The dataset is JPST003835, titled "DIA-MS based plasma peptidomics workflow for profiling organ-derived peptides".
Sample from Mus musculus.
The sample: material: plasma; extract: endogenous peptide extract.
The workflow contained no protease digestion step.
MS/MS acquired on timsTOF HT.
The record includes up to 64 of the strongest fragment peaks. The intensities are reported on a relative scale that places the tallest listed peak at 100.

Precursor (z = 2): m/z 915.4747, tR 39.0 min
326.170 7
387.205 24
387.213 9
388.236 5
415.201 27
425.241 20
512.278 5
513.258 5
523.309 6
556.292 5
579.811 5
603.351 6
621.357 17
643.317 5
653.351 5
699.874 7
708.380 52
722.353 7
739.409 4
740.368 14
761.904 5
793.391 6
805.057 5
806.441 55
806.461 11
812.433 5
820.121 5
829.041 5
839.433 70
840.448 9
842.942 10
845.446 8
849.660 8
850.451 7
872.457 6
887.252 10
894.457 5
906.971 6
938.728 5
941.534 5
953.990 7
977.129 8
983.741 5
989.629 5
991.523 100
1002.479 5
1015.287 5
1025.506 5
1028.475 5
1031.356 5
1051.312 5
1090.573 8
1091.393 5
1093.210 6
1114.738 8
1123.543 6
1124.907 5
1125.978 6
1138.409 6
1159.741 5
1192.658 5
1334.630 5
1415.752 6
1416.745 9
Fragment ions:
603.351 y5
991.523 y9
1415.752 y13
708.380 y13++
806.441 y15++ +PV
415.201 b4
740.368 b7 +PDL
839.433 b8 +V
699.874 y13-NH3++
722.353 b7-H2O
387.205 a4
906.971 p-NH3++
326.170 int PDL
425.241 int VPDL
621.357 int PVPDLV
1416.745 y13 M+1
Top candidate: MSPVPDLVPGSFKSQLQ
Assignment confidence: 90%
Mods: none | Elemental formula: C82H132N20O25S | Calculated mass: 1828.9393 Da | Share of listed intensity explained: 60% | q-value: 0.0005 | Species: Mus musculus | Measured neutral mass: 1828.935 Da | Stretches of unproven order: M1-S2, P3-V4, P5-L7, P9-F12, K13-Q17